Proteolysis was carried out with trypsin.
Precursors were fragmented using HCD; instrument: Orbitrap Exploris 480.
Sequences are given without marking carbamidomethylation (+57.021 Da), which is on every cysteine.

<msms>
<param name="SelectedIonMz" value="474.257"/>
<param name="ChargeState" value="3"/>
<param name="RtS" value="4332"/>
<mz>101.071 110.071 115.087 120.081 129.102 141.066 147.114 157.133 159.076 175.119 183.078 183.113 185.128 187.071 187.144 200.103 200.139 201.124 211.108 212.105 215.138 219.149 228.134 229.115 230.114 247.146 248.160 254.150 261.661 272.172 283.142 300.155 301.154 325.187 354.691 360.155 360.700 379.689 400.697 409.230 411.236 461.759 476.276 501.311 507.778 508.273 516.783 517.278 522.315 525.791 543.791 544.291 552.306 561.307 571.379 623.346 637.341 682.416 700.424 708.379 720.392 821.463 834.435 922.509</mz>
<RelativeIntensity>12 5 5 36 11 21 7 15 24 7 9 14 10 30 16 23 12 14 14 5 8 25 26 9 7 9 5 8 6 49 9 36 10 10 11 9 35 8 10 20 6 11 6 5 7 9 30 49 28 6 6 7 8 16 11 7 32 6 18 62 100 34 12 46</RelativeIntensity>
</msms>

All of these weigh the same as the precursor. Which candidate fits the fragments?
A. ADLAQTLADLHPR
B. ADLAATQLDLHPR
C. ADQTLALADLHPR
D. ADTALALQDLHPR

ADLAQTLADLHPR, choice A.

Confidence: 0.99
Ion assignments:
101.07	Imm-Q
110.07	Imm-H
157.13	internal-LA-CO
159.08	a2
175.12	y1
185.13	internal-LA
187.07	b2
187.14	internal-TL-CO
200.10	internal-AQ
215.14	internal-TL
230.11	internal-QT
261.66	y4^2
272.17	y2
300.16	b3
354.69	y6^2
409.23	y3
411.24	y7^2
461.76	y8^2
516.78	y9-H2O^2
517.28	y9-NH3^2
522.32	y4
525.79	y9^2
552.31	y10-H2O^2
561.31	y10^2
637.34	y5
708.38	y6
821.46	y7
922.51	y8